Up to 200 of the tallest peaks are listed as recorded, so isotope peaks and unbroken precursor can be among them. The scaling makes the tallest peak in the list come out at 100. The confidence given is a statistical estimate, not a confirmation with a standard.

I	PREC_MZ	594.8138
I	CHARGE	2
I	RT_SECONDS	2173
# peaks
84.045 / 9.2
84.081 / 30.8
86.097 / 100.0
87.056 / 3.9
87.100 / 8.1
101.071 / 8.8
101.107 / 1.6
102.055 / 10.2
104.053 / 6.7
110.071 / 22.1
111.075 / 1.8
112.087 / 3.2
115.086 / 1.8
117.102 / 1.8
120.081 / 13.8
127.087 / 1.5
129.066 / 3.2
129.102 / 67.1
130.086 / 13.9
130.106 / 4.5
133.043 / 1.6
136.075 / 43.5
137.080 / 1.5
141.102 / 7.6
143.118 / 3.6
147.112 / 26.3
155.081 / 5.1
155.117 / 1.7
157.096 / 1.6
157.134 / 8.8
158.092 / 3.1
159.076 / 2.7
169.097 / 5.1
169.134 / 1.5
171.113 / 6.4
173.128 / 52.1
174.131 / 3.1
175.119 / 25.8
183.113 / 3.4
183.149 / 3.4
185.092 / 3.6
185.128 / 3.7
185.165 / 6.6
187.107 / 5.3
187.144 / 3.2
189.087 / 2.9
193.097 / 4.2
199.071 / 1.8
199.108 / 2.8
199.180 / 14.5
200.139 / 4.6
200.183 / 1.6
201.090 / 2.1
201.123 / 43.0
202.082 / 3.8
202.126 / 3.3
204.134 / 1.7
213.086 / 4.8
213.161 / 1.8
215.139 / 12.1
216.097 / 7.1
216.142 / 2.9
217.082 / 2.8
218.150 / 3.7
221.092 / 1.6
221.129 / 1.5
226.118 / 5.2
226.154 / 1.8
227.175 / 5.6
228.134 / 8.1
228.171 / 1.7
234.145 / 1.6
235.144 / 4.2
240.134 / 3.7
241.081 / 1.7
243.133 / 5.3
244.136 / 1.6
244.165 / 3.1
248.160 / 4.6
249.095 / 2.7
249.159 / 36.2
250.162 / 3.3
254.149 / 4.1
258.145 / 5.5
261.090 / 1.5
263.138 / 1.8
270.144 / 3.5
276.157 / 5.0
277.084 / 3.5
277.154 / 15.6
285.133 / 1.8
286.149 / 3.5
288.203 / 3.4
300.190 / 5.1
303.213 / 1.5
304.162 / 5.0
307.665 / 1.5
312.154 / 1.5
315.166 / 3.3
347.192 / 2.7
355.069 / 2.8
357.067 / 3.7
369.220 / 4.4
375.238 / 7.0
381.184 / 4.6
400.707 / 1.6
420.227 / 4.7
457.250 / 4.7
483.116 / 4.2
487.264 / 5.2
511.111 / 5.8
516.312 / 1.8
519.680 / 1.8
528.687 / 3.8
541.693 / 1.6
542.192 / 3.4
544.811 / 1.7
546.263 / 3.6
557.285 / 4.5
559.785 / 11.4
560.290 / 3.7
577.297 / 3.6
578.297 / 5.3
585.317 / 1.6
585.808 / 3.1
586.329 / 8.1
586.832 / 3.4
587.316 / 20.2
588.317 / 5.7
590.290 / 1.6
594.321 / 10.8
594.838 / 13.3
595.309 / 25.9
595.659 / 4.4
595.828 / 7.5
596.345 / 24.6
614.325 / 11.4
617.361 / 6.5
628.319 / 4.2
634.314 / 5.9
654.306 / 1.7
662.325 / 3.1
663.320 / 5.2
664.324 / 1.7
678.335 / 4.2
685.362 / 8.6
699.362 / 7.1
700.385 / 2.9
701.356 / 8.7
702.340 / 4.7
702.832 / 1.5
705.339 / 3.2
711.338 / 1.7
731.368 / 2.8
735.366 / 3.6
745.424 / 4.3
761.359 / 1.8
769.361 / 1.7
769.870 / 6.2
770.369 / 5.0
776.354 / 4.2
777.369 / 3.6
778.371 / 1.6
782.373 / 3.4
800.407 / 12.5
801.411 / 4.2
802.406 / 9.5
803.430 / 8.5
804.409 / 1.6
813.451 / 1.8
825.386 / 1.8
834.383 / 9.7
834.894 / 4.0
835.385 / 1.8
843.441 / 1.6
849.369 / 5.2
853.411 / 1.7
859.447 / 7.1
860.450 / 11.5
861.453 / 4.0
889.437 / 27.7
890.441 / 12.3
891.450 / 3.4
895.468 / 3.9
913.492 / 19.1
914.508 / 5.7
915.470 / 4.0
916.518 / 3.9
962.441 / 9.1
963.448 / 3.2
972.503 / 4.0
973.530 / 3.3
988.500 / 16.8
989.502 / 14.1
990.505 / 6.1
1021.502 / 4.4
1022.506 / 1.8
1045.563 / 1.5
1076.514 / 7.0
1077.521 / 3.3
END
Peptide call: SIVSTNPDISR (0.99)
Elemental formula: C49H85N15O19
Monoisotopic mass: 1187.6146 Da
Mass error: -1.3 ppm
Bonds covered: 8 of 10
Species: Nasonia vitripennis
Stretches of unproven order: S1-I2, I9-S10
Annotated peaks: y1 = 175.119; y3 = 375.238; y5 = 587.316; y6 = 701.356; y7 = 802.406; y8 = 889.437; y9 = 988.500; b2 = 201.123; b3 = 300.190; b7 = 699.362; y1-17 = 158.092; b2-18 = 183.113; b4-18 = 369.220; a2 = 173.128; prec-18^2 = 585.808; immonium L/I = 86.097; immonium N = 87.056; immonium R-17 = 112.087; immonium L/I isotope = 87.100; a2 isotope = 174.131; b2 isotope = 202.126; y5 isotope = 588.317; y8 isotope = 890.441; y8 2nd isotope = 891.450; y9 isotope = 989.502; y9 2nd isotope = 990.505

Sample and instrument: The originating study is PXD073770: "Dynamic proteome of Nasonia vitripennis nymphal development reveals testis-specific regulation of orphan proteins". Taxonomy: Nasonia vitripennis. Digested with trypsin. What were the spectra measured on? Q Exactive HF.